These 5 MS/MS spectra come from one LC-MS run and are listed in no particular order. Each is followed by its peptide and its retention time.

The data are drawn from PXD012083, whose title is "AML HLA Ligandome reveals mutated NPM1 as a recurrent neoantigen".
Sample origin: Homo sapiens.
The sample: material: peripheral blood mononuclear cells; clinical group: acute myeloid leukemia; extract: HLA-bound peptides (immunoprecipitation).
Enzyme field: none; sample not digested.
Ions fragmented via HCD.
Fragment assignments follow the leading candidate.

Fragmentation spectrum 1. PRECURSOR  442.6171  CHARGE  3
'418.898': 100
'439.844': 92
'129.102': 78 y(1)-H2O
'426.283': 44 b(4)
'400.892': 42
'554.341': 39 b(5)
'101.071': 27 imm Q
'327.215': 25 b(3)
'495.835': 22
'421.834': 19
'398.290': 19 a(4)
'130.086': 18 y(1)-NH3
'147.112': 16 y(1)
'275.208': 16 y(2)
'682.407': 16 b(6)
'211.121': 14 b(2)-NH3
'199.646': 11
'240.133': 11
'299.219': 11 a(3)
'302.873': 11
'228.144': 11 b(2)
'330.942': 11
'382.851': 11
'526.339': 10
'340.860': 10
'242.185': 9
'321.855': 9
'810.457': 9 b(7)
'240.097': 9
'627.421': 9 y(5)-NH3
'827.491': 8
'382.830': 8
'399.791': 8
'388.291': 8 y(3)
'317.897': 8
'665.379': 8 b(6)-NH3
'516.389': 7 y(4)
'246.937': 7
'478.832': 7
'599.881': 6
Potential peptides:
* ARVVQQQKLKK 99%
RT: 9.3 min

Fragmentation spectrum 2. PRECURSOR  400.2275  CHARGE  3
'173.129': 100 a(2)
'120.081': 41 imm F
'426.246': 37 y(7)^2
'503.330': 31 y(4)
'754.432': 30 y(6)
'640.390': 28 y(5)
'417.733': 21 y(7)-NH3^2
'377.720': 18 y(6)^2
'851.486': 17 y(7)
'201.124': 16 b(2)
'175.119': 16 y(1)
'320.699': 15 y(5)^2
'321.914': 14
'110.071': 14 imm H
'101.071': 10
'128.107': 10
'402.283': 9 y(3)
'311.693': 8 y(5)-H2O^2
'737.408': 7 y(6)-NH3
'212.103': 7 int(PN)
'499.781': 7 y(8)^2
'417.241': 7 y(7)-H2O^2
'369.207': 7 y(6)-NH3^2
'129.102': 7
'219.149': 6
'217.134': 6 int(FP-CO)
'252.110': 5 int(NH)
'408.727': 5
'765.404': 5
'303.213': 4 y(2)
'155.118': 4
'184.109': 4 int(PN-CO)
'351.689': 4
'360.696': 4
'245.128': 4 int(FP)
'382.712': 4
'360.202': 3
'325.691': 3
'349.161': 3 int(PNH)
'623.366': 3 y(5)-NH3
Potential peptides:
* TVFPNHTVKR 99%
RT: 33.1 min

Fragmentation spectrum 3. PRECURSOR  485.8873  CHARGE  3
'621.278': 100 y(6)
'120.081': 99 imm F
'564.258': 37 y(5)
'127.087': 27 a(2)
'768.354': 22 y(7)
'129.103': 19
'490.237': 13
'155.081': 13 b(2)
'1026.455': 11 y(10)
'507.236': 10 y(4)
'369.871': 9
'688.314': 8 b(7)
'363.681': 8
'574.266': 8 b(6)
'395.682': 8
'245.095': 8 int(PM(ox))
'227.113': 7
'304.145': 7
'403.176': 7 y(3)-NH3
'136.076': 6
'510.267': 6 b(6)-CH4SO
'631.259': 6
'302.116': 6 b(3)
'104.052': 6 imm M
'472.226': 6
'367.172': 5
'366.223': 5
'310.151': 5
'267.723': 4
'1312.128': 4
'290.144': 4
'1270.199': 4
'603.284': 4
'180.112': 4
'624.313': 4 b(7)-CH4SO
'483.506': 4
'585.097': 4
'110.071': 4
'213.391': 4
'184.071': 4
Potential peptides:
* GPM(ox)KSGNFGGSRNM 99%
RT: 34.6 min

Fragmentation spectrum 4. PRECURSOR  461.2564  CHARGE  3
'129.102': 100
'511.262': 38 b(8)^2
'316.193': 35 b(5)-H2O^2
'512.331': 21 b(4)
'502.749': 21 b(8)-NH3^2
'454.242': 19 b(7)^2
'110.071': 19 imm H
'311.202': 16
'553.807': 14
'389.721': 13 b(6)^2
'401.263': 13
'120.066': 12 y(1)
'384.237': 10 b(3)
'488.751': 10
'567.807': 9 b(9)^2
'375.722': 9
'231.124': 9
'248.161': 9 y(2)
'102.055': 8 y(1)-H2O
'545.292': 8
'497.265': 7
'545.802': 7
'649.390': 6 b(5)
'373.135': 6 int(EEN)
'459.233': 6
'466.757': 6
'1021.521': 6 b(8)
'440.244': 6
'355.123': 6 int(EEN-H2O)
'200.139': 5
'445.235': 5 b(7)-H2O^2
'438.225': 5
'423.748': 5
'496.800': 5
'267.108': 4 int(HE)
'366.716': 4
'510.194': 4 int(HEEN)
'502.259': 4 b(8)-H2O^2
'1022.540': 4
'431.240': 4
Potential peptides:
* RLNKHEENLKT 99%
RT: 20.4 min

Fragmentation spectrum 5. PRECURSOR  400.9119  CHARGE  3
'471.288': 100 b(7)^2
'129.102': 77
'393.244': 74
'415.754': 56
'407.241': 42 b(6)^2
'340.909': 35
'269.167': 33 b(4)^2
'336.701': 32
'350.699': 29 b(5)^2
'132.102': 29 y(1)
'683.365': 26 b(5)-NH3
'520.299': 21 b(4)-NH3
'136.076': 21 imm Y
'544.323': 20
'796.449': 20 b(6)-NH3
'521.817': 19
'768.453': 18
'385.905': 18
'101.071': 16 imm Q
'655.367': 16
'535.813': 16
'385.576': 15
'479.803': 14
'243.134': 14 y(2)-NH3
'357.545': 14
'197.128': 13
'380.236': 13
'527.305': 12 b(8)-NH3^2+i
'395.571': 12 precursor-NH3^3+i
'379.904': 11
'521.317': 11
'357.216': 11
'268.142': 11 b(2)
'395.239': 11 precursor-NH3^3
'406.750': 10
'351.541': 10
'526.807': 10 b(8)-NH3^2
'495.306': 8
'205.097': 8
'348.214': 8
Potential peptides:
* (pyro)-QRLRYIKQL 99%
RT: 83.4 min